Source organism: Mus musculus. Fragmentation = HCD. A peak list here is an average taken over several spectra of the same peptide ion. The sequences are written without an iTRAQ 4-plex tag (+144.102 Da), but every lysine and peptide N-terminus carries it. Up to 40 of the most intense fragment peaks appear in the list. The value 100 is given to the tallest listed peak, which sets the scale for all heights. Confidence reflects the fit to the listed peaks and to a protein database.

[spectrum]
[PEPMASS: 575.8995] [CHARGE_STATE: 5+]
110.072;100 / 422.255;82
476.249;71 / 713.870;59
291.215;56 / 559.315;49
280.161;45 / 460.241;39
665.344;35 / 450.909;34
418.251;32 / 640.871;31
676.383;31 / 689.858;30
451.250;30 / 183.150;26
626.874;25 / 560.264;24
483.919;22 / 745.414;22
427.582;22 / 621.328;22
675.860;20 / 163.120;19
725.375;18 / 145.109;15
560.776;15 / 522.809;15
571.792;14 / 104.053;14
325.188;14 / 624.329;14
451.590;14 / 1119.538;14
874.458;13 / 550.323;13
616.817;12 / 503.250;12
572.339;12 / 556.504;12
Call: RTS(+79.97)EATKVHAPPINMESVHMK, 60% or RT(+79.97)SEATKVHAPPINMESVHMK, 20% or RTSEAT(+79.97)KVHAPPINMESVHMK, 20%
The site of the modification is ambiguous.
From protein: Coatomer subunit delta (Arcn1, Q5XJY5) | Location: 257-277 | Organism: Mus musculus
Peak identities for the first candidate:
imm H: 110.072
y2: 422.255
y11^3: 476.249
y11^2: 713.870
y1: 291.215
y3: 559.315
y3^2: 280.161
b9^3: 460.241
y10^2: 665.344
b9-H3PO4^2: 640.871
b10-H3PO4^2: 676.383
b9^2: 689.858
b10^3: 483.919
y5: 745.414
b8^2: 621.328
b10^2: 725.375
tag ion: 145.109
b7-H3PO4^2: 522.809
b7^2: 571.792
imm M: 104.053
internal PIN: 325.188
b14^3: 624.329
y8: 1119.538
y6: 874.458
y9^2: 616.817
y7^2: 503.250
b8-H3PO4^2: 572.339